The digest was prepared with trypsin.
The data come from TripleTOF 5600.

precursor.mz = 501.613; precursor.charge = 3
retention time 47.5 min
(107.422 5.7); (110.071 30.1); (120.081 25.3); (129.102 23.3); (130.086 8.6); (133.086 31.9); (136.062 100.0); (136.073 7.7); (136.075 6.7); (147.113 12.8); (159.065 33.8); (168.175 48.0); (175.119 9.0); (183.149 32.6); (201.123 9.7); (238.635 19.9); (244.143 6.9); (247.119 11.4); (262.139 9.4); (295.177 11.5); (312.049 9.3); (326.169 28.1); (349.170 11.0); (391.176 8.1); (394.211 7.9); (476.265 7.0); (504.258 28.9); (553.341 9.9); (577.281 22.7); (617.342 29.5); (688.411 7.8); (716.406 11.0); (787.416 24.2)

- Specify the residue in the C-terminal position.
  Lysine, symbol K.

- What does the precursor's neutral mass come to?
  Evaluating 3 × (m/z − 1.00728) gives 1501.817 Da.

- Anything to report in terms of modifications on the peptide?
  Yes, modified as follows: oxidation on M3.

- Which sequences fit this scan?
  * SRM[+15.9949]ILVPIDISDK: 99%

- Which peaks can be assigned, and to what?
  b5 617.34
b4 504.26
int PID 326.17
y7 787.42
y1-18 129.10
y5 577.28
y1 147.11
y3 349.17
b6 716.41
b5-64 553.34
y2 262.14
y1-17 130.09
b3 391.18
y7^2 394.21
a6 688.41
a4 476.27
b2 244.14

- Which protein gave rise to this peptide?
  Universal stress protein F (uspF, A0A377WHB3), residues 2 to 14.

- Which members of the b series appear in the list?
  b2, b3, b4, b5 and b6.

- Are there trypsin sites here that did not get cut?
  Total missed: 1 (after R2).

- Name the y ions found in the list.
  y1, y2, y3, y5 and y7.